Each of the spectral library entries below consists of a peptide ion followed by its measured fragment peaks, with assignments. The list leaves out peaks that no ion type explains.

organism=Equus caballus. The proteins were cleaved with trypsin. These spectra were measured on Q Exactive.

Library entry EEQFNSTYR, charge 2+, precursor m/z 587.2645
101.0715 -- 100 = immonium Q / 102.0555 -- 38 = a1 / 112.0874 -- 9 = immonium R-NH3 / 120.0811 -- 48 = immonium F / 136.0759 -- 21 = immonium Y / 158.0927 -- 17 = y1-NH3 / 175.1192 -- 72 = y1 / 231.0977 -- 37 = a2
240.0979 -- 16 = internal-EQ-H2O / 241.0821 -- 63 = b2-H2O / 258.1084 -- 23 = internal-EQ / 259.0924 -- 13 = b2 / 262.1184 -- 9 = internal-FN / 321.1562 -- 22 = y2-NH3 / 338.1823 -- 23 = y2 / 369.1409 -- 36 = b3-H2O
439.2305 -- 18 = y3 / 449.2154 -- 14 = y7-H2O^2 / 526.2628 -- 48 = y4 / 623.2784 -- 26 = y5-NH3 / 640.3052 -- 74 = y5 / 770.3482 -- 12 = y6-NH3 / 787.3737 -- 71 = y6 / 898.4095 -- 16 = y7-NH3
915.4321 -- 30 = y7
Reliability: very high, 99%

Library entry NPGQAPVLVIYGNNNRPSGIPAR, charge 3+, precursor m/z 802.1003
101.0715 -- 14 = immonium Q / 136.0758 -- 15 = immonium Y / 169.1337 -- 22 = internal-PV-CO / 175.1192 -- 31 = y1 / 184.1083 -- 10 = a2 / 186.0875 -- 11 = internal-GQ / 195.0767 -- 21 = b2-NH3 / 197.1287 -- 31 = internal-PV
212.1032 -- 31 = b2 / 252.0978 -- 17 = b3-NH3 / 269.1244 -- 15 = b3 / 283.1404 -- 40 = internal-PGQ / 310.2130 -- 25 = internal-PVL / 326.1826 -- 15 = y3-NH3 / 343.2090 -- 15 = y3 / 354.1772 -- 13 = internal-PGQA
380.1565 -- 17 = b4-NH3 / 397.1841 -- 9 = b4 / 409.2811 -- 14 = internal-PVLV / 451.1947 -- 13 = b5-NH3 / 468.2207 -- 11 = b5 / 697.3997 -- 15 = y7 / 708.3616 -- 13 = y13^2 / 764.9027 -- 22 = y14^2
814.4379 -- 23 = y15^2 / 870.9785 -- 17 = y16^2 / 960.5314 -- 11 = y18-NH3^2 / 961.0284 -- 16 = y18-NH3^2 isotope / 969.0399 -- 100 = y18^2 / 1004.5574 -- 29 = y19^2 / 1068.5889 -- 12 = y20^2 / 1097.0977 -- 14 = y21^2
1398.6868 -- 14 = y13-NH3
Reliability: very high, 99%

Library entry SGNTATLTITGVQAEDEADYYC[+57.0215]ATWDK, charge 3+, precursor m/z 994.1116
101.0714 -- 46 = immonium Q / 102.0554 -- 28 = immonium E / 129.1024 -- 65 = y1-H2O / 130.0864 -- 28 = y1-NH3 / 136.0758 -- 100 = immonium Y / 147.1129 -- 43 = y1 / 155.0815 -- 27 = internal-TA-H2O / 159.0916 -- 25 = immonium W
173.0922 -- 29 = internal-TA / 187.1441 -- 24 = internal-TL-CO / 200.1029 -- 19 = internal-QA / 201.0871 -- 25 = internal-AE / 215.1392 -- 28 = internal-TL / 216.0979 -- 20 = y3-NH3^2 / 245.0769 -- 57 = internal-ED / 258.1449 -- 19 = internal-TGV
259.1037 -- 24 = b3 / 262.1397 -- 78 = y2 / 316.1139 -- 32 = internal-AED / 333.1228 -- 22 = internal-C[+57.0215]AT / 342.1412 -- 25 = b4-H2O / 360.1514 -- 26 = b4 / 413.1783 -- 34 = b5-H2O / 431.1887 -- 23 = b5
448.2193 -- 79 = y3 / 514.2258 -- 28 = b6-H2O / 549.2672 -- 66 = y4 / 620.3037 -- 47 = y5 / 627.3101 -- 27 = b7-H2O / 728.3563 -- 29 = b8-H2O / 780.3347 -- 61 = y6 / 943.3986 -- 57 = y7
1106.4617 -- 34 = y8 / 1221.4882 -- 45 = y9 / 1292.5259 -- 30 = y10
Reliability: very high, 99%

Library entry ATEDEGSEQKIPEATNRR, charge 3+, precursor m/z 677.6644
102.0555 -- 70 = immonium E / 112.0874 -- 11 = immonium R-NH3 / 145.0972 -- 75 = a2 / 155.0816 -- 54 = b2-H2O / 173.0922 -- 51 = b2 / 175.1191 -- 55 = y1 / 199.0715 -- 14 = internal-SE-H2O / 203.1029 -- 31 = internal-TE-CO
217.0821 -- 15 = internal-SE / 227.0664 -- 18 = internal-ED-H2O / 231.0974 -- 16 = internal-TE / 245.0769 -- 27 = internal-ED / 284.1241 -- 21 = b3-H2O / 309.1779 -- 21 = y5^2 / 346.1245 -- 14 = internal-TED / 422.2254 -- 57 = y7^2
478.7679 -- 13 = y8^2 / 542.8151 -- 15 = y9^2 / 606.8436 -- 33 = y10^2 / 669.3318 -- 13 = internal-PEATNR / 671.3663 -- 20 = y11^2 / 714.8823 -- 26 = y12^2 / 734.8839 -- 13 = y13-NH3^2 / 743.3920 -- 100 = y13^2
798.9082 -- 22 = y14-H2O^2 / 807.9129 -- 48 = y14^2 / 826.4166 -- 53 = y7-NH3 / 843.4431 -- 36 = y7 / 856.9169 -- 15 = y15-NH3^2 / 865.4261 -- 64 = y15^2 / 920.9418 -- 22 = y16-H2O^2 / 929.9488 -- 43 = y16^2
Reliability: very high, 99%

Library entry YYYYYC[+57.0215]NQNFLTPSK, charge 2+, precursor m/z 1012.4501
129.1024 -- 8 = y1-H2O / 130.0864 -- 4 = y1-NH3 / 133.0432 -- 4 = immonium C(cam) / 136.0758 -- 100 = immonium Y / 147.1130 -- 9 = y1 / 157.0972 -- 3 = internal-PS-CO / 171.1132 -- 2 = internal-TP-CO / 181.0970 -- 4 = internal-TP-H2O
185.0920 -- 3 = internal-PS / 199.1077 -- 3 = internal-TP / 216.1343 -- 3 = y2-H2O / 234.1450 -- 14 = y2 / 243.1086 -- 4 = internal-NQ / 275.0807 -- 3 = internal-C[+57.0215]N / 299.1391 -- 68 = a2 / 313.1874 -- 4 = y3-H2O
324.1015 -- 4 = internal-YC[+57.0215] / 327.1341 -- 44 = b2 / 331.1977 -- 35 = y3 / 414.2342 -- 3 = y4-H2O / 432.2451 -- 12 = y4 / 487.1648 -- 2 = internal-YYC[+57.0215] / 490.1975 -- 11 = b3 / 517.1812 -- 2 = internal-C[+57.0215]NQN
545.3301 -- 3 = y5 / 566.2025 -- 3 = internal-YC[+57.0215]NQ / 806.4409 -- 3 = y7 / 1208.5701 -- 3 = y10 / 1371.6299 -- 2 = y11
Reliability: very high, 99%